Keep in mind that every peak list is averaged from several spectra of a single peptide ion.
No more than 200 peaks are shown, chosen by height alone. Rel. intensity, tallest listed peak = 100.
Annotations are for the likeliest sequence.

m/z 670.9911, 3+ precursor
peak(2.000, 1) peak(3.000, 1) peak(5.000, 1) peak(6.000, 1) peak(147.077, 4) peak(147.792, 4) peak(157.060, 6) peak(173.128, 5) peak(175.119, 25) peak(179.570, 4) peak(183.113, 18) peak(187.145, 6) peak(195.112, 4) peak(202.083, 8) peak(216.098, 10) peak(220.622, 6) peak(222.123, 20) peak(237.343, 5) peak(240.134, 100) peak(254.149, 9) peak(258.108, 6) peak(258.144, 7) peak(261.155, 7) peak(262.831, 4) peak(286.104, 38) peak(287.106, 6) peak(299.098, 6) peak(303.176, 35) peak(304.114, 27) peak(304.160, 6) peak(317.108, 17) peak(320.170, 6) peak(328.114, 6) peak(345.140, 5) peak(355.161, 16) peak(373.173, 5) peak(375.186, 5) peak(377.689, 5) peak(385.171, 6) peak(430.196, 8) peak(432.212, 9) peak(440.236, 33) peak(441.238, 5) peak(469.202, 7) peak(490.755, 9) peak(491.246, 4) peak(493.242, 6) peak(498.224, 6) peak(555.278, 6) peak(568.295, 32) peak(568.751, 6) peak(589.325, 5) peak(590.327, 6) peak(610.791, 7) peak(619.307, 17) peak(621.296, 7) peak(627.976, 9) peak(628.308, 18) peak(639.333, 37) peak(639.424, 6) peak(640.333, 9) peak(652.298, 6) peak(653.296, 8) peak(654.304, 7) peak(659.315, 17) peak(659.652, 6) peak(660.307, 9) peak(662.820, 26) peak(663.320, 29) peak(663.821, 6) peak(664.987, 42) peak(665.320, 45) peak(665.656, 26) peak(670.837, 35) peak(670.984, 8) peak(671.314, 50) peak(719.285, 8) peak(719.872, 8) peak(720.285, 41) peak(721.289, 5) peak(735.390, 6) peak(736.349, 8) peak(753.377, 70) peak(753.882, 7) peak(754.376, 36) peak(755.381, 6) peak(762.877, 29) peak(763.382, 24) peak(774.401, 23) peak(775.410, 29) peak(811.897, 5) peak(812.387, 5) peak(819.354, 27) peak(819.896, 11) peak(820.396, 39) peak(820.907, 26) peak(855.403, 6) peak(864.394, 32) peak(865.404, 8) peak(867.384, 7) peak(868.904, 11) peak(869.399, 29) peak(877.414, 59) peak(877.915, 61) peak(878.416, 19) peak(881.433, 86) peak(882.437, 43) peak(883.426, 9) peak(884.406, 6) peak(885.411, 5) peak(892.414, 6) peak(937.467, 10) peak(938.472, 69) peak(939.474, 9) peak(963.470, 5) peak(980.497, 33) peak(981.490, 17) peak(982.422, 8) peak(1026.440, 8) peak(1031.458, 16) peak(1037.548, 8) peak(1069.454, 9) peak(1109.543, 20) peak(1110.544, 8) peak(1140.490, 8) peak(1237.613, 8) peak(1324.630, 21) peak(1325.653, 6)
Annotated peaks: y1 +R (175.119); y2 +Q (303.176); y3 +H (440.236); y3²⁺ (220.622); y4 +Q (568.295); y5 +A (639.333); y5²⁺ (320.170); y6 +N (753.377); y7 +Q (881.433); y8 +V (980.497); y8²⁺ (490.755); y9 +E (1109.543); y9²⁺ (555.278); y10 +Q (1237.613); y10²⁺ (619.307); y11 +S (1324.630); y11²⁺ (662.820); y13²⁺ +SL (762.877); y14²⁺ +N (819.896); y15²⁺ +N(deam) (877.414); y16³⁺ +K (627.976); b2 +EK (258.144); b3 +N(deam) (373.173); b9 (1031.458); y6-NH3 (736.349); y7-NH3 (864.394); y8-NH3 (963.470); y10-NH3²⁺ (610.791); y15-NH3²⁺ (868.904); b2-H2O (240.134); b3-H2O (355.161); b4-H2O (469.202); b8-H2O (884.406); parent-H2O³⁺ (664.987); parent³⁺ (670.984); internal NS (202.083); internal SQ (216.098); internal QE (258.108); internal N(deam)NS-H2O (299.098); internal N(deam)NS (317.108); internal SQE (345.140); internal N(deam)NSL (430.196); y3 13C (441.238); y16³⁺ 13C (628.308); y5 13C (640.333); y11²⁺ 13C (663.320); y11²⁺ 13C2 (663.821); parent-H2O³⁺ 13C (665.320); parent-H2O³⁺ 13C2 (665.656); y6 13C (754.376); y6 13C2 (755.381); y13²⁺ 13C (763.382); y7-NH3 13C (865.404); y15²⁺ 13C (877.915); y15²⁺ 13C2 (878.416); y7 13C (882.437); y7 13C2 (883.426); b8-H2O 13C (885.411); y8 13C (981.490); y9 13C (1110.544); y11 13C (1325.653)
ID: EKN(deam)NSLSQEVQNAQHQR
Match probability: 0.85
Competing matches: EKNN(deam)SLSQEVQNAQHQR 0.15
Calculated mass: 2009.9515 Da; Bond coverage: 15 of 16; Protein: Cell division protein ZapB (zapB, P0AF36); Taxon: Escherichia coli

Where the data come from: This one is from Escherichia coli. Fragmentation was done with HCD.